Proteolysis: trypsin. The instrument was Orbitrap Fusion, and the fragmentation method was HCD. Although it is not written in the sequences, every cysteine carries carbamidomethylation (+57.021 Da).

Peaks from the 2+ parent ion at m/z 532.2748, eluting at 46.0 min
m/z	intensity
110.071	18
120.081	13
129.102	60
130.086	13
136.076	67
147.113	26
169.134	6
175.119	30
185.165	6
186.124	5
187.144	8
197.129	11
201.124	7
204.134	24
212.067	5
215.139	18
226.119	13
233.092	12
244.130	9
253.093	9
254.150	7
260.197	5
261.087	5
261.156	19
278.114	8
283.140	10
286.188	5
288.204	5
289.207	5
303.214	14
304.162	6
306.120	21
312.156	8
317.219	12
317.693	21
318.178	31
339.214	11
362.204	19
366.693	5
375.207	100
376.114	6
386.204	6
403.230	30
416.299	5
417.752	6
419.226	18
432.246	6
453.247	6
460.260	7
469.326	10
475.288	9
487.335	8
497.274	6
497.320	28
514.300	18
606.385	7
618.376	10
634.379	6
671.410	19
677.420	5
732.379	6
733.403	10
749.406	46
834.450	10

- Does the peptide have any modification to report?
  None to report.

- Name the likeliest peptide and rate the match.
  1. YNDPVITNK [0.99]

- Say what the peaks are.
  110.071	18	?
120.081	13	?
129.102	60	y1-H2O+
130.086	13	y1-NH3+
136.076	67	imm Y
147.113	26	y1+
169.134	6	?
175.119	30	?
185.165	6	?
186.124	5	?
187.144	8	?
197.129	11	?
201.124	7	?
204.134	24	?
212.067	5	?
215.139	18	?
226.119	13	?
233.092	12	?
244.130	9	y2-NH3+
253.093	9	?
254.150	7	?
260.197	5	?
261.087	5	b2-NH3+
261.156	19	y2+
278.114	8	b2+
283.140	10	?
286.188	5	?
288.204	5	?
289.207	5	?
303.214	14	?
304.162	6	?
306.120	21	?
312.156	8	internal DPV
317.219	12	?
317.693	21	?
318.178	31	?
339.214	11	?
362.204	19	y3+
366.693	5	?
375.207	100	?
376.114	6	b3-NH3+
386.204	6	?
403.230	30	?
416.299	5	?
417.752	6	?
419.226	18	?
432.246	6	?
453.247	6	?
460.260	7	?
469.326	10	?
475.288	9	y4+
487.335	8	?
497.274	6	?
497.320	28	?
514.300	18	?
606.385	7	?
618.376	10	?
634.379	6	?
671.410	19	y6+
677.420	5	?
732.379	6	?
733.403	10	?
749.406	46	?
834.450	10	?